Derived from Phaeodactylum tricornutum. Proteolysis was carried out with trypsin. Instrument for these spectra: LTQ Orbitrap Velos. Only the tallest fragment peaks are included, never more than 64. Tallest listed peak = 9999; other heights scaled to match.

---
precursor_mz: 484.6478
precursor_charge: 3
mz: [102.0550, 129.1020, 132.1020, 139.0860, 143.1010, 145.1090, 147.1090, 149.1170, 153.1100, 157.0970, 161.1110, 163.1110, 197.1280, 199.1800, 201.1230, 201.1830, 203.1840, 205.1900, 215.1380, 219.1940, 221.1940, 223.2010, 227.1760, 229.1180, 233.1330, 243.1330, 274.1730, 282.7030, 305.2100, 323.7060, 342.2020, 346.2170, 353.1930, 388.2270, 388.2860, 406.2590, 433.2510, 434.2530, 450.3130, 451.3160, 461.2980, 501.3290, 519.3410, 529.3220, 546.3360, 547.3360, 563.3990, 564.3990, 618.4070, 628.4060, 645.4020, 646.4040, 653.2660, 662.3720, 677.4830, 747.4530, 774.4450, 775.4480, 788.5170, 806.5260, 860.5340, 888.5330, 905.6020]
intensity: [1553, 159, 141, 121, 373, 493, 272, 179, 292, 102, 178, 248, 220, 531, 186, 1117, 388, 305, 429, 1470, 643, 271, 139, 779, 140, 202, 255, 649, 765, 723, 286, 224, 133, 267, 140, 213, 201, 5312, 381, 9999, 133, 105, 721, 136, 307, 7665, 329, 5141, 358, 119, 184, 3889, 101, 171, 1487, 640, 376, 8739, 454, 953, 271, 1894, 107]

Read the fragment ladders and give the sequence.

For the precursor at m/z 484.6478 in charge state 3+, the neutral mass is 1450.922 Da.

y series, read from the C-terminus, starting from water plus a proton (19.018):
y1 451.3160: +432.2982 = K(+304.21)
y2 564.3990: +113.0830 = L/I
y3 677.4830: +113.0840 = L/I
y4 806.5260: +129.0430 = E
Taking the last y ion from MH+ leaves 645.40 = a stretch that the mass alone does not identify

b series from the N-terminal end, starting value H+ (1.007):
b1 434.2530: +433.2457 = E with the terminal +304.21
b2 547.3360: +113.0830 = L/I
b3 646.4040: +99.0680 = V
b4 775.4480: +129.0440 = E
b5 888.5330: +113.0850 = L/I
Going from the last b ion to the whole peptide (MH+ minus water): 545.39 = maybe K(+304.21) + L/I; order not shown

(itraq8)-EIVELLK(itraq8), calculated mass 1450.922 Da, is the peptide that was matched. Caveat: nothing in these steps tells L from I.

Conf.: 99%
Peak assignments:
102.06	imm E
199.18	int LL-CO
201.12	int VE-CO
215.14	int EL-CO
227.18	int LL
229.12	int VE
243.13	int EL
282.70	y2++
305.21	cleaved tag
342.20	int IVE
406.26	a1
434.25	b1
451.32	y1
501.33	y6-NH3++
519.34	a2
529.32	b2-H2O
547.34	b2
564.40	y2
618.41	a3
646.40	b3
677.48	y3
747.45	a4
775.45	b4
788.52	y4-H2O
806.53	y4
860.53	a5
888.53	b5